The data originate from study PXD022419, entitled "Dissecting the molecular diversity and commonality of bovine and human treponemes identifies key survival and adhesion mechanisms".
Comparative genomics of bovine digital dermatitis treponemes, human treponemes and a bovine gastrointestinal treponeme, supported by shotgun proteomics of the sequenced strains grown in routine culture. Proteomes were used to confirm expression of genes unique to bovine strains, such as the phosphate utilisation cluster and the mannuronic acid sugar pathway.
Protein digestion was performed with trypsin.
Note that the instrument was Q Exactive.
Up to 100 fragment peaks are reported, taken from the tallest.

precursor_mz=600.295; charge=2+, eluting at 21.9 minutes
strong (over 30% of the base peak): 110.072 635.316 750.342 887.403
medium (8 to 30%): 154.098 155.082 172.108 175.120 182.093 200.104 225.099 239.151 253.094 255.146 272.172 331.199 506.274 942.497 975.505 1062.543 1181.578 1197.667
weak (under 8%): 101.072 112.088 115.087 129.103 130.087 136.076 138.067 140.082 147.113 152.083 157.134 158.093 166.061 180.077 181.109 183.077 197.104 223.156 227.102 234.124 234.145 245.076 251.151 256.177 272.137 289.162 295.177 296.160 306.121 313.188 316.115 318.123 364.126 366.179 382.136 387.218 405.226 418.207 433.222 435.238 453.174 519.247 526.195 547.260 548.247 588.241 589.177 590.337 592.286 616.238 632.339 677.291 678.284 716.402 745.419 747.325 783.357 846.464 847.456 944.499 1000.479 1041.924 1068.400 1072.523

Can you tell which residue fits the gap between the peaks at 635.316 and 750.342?
gap=115.026; residue=aspartate (D); residue mass=115.027

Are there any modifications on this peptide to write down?
No modifications to list.

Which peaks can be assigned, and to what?
175.120 (y1); 272.172 (y2); 435.238 (y3); 506.274 (y4); 635.316 (y5); 750.342 (y6); 887.403 (y7); 1000.479 (y8); 200.104 (b2); 313.188 (b3); 158.093 (y1-NH3); 255.146 (y2-NH3); 418.207 (y3-NH3); 182.093 (b2-H2O); 183.077 (b2-NH3); 295.177 (b3-H2O); 296.160 (b3-NH3); 433.222 (b4-NH3); 547.260 (b5-H2O); 548.247 (b5-NH3); 677.291 (b6-NH3); 101.072 (a1); 172.108 (a2); 223.156 (internal-IH-CO); 245.076 (internal-DE); 251.151 (internal-IH); 253.094 (internal-HD); 316.115 (internal-DEA); 364.126 (internal-HDE-H2O); 366.179 (internal-IHD); 382.136 (internal-HDE); 453.174 (internal-HDEA); 110.072 (imm H); 112.088 (imm R-NH3); 136.076 (imm Y)

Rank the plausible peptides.
QAIHDEAYPR [secure]
Further peaks fit a co-eluting peptide: HSETIITENR [z=2] - 225.099 (b2); 289.162 (y2); 632.339 (y5); 745.419 (y6); 846.464 (y7); 1062.543 (y9)